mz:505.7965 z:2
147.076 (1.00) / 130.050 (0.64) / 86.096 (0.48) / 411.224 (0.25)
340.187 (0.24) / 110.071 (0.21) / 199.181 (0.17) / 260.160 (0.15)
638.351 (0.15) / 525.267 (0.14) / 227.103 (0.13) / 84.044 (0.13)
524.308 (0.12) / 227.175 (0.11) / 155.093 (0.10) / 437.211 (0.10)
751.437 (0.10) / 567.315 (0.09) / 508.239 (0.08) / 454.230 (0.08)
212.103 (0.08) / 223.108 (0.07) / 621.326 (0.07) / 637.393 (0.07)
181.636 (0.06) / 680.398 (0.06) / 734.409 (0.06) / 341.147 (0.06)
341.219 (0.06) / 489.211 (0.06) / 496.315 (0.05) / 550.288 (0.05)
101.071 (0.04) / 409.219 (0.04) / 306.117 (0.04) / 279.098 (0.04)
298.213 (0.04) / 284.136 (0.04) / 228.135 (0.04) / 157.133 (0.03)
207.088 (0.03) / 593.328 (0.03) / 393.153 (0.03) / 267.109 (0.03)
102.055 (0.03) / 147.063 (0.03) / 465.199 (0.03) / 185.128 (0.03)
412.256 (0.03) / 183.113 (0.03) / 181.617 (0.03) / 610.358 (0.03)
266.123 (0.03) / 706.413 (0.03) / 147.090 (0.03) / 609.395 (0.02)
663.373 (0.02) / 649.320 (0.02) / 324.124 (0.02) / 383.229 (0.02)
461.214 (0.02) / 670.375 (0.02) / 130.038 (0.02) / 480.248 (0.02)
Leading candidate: LLNPELAIQ, probability 30% or ILNPEIAIQ, probability 30% or ILNPELAIQ, probability 30%
These differ only by I and L, which have the same mass.
Ions assigned, taking the likeliest candidate: y1 (147.076); y1-17 (130.050); immonium L/I (86.096); int PELA (411.224); int PEL (340.187); a2 (199.181); y2 (260.160); int PE (227.103); immonium E-18 (84.044); int PELAI (524.308); b2 (227.175); b7 (751.437); b5 (567.315); int LNPE (454.230); int NP (212.103); b6 (680.398); b7-17 (734.409); int NPE (341.147); b3 (341.219); b5-17 (550.288); immonium Q (101.071); int LAI (298.213); int LN (228.135); int LA-28 (157.133); immonium E (102.055); int LA (185.128); b6-17 (663.373); y6 (670.375)

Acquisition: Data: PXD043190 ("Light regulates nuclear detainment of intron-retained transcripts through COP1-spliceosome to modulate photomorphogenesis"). The sample comes from Arabidopsis thaliana. The sample: genotype: DCS2 overexpression (YFP tag); treatment: immunoprecipitation bait DCS2 (YFP tag). Cleavage enzyme: trypsin. Acquisition details: instrument Orbitrap Fusion, fragmentation HCD.